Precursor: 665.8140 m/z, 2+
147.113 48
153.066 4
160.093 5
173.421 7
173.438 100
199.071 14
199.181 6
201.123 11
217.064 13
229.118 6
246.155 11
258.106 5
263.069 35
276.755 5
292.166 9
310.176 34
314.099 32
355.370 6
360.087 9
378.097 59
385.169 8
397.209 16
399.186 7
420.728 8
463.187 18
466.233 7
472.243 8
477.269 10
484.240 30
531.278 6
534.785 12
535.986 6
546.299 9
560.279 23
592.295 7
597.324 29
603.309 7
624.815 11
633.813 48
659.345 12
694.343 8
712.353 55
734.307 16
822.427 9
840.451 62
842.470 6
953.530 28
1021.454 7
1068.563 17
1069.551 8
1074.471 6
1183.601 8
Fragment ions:
m/z 840.451: y7
m/z 378.097: b3
m/z 712.353: y6
m/z 147.113: y1
m/z 633.813: p-CH4SO 2+
m/z 263.069: b2
m/z 310.176: y2
m/z 314.099: b3-CH4SO
m/z 484.240: y4
m/z 597.324: y5
m/z 953.530: y8
m/z 1068.563: y9
m/z 397.209: y3
m/z 734.307: b6
m/z 199.071: b2-CH4SO
m/z 534.785: y9 2+
m/z 201.123: int(LS)
m/z 477.269: y8 2+
m/z 360.087: b3-H2O
m/z 292.166: y2-H2O
m/z 822.427: y7-H2O
m/z 694.343: y6-H2O
m/z 420.728: y7 2+
m/z 1183.601: y10
m/z 472.243: int(N[+0.9840]DIK)
m/z 466.233: y4-H2O
m/z 592.295: y10 2+
m/z 1021.454: b9
m/z 229.118: int(DI)
Assignment: M[+15.9949]N[+0.9840]DIKDLSSYK (0.99)
Modified residues: oxidation on M1 and deamidation on N2 | Elemental formula: C56H91N13O22S | Calculated mass: 1329.6122 Da | Cleavages seen: 10 of 10 | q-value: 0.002 | Taxon: Clostridioides difficile | Precursor neutral mass: 1329.613 Da | Order not shown by the fragments: none

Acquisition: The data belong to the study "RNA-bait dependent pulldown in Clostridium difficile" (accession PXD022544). Sampled organism(s): Clostridioides difficile 630. Digest: trypsin. MS2 spectra: HCD, acquired on Orbitrap Fusion.